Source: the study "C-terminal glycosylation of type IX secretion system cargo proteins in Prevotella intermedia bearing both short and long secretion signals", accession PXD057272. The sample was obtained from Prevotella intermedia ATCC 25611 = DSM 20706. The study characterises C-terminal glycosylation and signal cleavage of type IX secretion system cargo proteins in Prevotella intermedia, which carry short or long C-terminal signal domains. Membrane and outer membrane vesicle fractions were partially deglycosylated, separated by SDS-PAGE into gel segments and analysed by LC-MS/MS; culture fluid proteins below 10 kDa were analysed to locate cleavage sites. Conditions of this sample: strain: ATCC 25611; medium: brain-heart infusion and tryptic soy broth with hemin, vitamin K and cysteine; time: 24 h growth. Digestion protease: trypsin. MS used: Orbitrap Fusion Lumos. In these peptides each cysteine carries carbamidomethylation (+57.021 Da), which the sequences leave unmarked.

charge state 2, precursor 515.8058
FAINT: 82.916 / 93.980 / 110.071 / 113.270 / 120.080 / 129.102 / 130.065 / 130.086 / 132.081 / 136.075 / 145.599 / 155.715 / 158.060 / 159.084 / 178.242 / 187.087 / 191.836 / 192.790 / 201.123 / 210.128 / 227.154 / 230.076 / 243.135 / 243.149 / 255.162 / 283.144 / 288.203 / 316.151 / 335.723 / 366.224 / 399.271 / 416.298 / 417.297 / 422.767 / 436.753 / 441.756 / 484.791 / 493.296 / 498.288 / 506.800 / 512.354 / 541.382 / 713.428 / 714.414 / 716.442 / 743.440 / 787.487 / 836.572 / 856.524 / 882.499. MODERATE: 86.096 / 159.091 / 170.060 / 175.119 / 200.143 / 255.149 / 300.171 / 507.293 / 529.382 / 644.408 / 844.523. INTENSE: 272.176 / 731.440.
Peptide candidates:
#1 WLSDLKLR 0.99
Modifications: none
Chemical formula: C48H79N13O12
Calculated mass: 1029.5971 Da
Explained intensity: 65%
Bond coverage: 7 of 7
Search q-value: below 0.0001
Precursor neutral mass: 1029.597 Da
Identified fragments: 731.440 y6+, 272.176 a2+, 159.091 imm. W, 844.523 y7+, 529.382 y4+, 507.293 precursor-NH3++, 86.096 imm. L/I, 175.119 y1+, 644.408 y5+, 300.171 b2+, 366.224 y6++, 416.298 y3+, 422.767 y7++, 288.203 y2+, 713.428 y6-H2O+, 506.800 precursor-H2O++, 714.414 y6-NH3+, 399.271 y3-NH3+, 512.354 y4-NH3+, 201.123 int LS, 316.151 int LSD